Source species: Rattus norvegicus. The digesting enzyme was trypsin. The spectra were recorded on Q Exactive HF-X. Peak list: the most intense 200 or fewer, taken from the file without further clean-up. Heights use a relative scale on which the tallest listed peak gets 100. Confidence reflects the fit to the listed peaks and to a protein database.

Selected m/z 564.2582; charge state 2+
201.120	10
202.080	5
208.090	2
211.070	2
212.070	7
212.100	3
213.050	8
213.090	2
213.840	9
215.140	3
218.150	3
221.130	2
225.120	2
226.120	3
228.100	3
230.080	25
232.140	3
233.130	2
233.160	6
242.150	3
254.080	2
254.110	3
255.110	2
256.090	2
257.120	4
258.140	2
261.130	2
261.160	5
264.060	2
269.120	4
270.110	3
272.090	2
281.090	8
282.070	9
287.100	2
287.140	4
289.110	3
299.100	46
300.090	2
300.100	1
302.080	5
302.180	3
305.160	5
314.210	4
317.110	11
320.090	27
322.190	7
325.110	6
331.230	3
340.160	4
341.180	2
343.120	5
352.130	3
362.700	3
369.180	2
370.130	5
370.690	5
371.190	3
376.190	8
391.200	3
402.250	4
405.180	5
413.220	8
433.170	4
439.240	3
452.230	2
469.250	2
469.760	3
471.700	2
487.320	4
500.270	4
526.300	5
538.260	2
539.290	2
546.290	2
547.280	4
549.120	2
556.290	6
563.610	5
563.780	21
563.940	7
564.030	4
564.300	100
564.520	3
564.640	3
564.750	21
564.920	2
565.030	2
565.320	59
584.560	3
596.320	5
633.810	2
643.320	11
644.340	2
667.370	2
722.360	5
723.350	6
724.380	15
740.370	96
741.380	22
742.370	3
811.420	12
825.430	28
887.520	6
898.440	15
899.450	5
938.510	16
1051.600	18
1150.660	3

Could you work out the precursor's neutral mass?
(m/z − 1.00728) × 2 = 1126.502 Da.

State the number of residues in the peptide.
Residues: 10.

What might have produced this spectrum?
* DNSAPSSFFR: secure, 99%

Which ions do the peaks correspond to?
740.370 = y6 | 299.100 = b3-H2O | 230.080 = b2 | 741.380 = y6 iso1 | 898.440 = y8 | 811.420 = y7 | 643.320 = y5 | 317.110 = b3 | 213.050 = b2-NH3 | 322.190 = y2 | 212.070 = b2-H2O | 723.350 = y6-NH3 | 556.290 = y4 | 370.690 = y6²⁺ | 202.080 = a2 | 722.360 = y6-H2O | 305.160 = y2-NH3 | 899.450 = y8 iso1 | 370.130 = b4-H2O | 289.110 = a3 | 371.190 = y6²⁺ iso1 | 452.230 = y3-NH3 | 469.250 = y3 | 300.100 = b3-H2O iso1

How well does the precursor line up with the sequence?
Error -2.2 ppm vs. calculated m/z 564.2594.

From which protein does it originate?
Kynurenine/alpha-aminoadipate aminotransferase, mitochondrial (Aadat, Q64602), residues 390 to 399.

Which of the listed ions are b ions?
b2 and b3.

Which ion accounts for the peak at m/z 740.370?
Assignment for m/z 740.370: y6, i.e. the last 6 residues (PSSFFR), charge 1+.